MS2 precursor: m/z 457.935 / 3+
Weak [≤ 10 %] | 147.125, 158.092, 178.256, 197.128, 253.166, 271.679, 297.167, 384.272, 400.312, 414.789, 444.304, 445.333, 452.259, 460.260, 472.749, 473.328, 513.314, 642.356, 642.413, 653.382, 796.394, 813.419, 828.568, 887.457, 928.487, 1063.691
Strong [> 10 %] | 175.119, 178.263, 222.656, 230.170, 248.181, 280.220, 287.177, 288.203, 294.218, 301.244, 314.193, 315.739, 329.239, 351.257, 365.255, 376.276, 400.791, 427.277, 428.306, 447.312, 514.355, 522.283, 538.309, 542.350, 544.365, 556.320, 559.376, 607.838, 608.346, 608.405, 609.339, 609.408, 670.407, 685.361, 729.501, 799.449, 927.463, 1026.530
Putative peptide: (+229.16)-VVNQEELRR (almost certain, 99%)
Mods: a TMT 6/10/11-plex tag on the N-terminus
Theoretical neutral mass: 1370.7833 Da
Share of listed intensity explained: 57%
Cleavages seen: 7 of 8
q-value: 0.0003
Precursor neutral mass: 1370.783 Da
Peak labels: 175.119 y1; 444.304 y3; 222.656 y3^2+; 287.177 y4^2+; 472.749 y7^2+; 522.283 y8^2+; 329.239 b1; 428.306 b2; 542.350 b3; 670.407 b4; 799.449 b5; 928.487 b6; 158.092 y1-17; 314.193 y2-17; 427.277 y3-17; 556.320 y4-17; 685.361 y5-17; 813.419 y6-17; 927.463 y7-17; 1026.530 y8-17; 653.382 b4-17; 301.244 a1; 400.312 a2; 514.355 a3; 642.413 a4; 452.259 p-17^3+; 230.170 intact tag

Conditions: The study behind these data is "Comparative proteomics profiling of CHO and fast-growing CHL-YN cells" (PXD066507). Sample source (organism): Cricetulus griseus. Recorded for this sample: tmt channels: CHO-K1-IgG cells, CHL-YN-IgG cells, lung tissue (triplicates); fraction: 23. Digested with trypsin. Tandem mass spectra were obtained on Orbitrap Fusion Lumos by means of HCD fragmentation.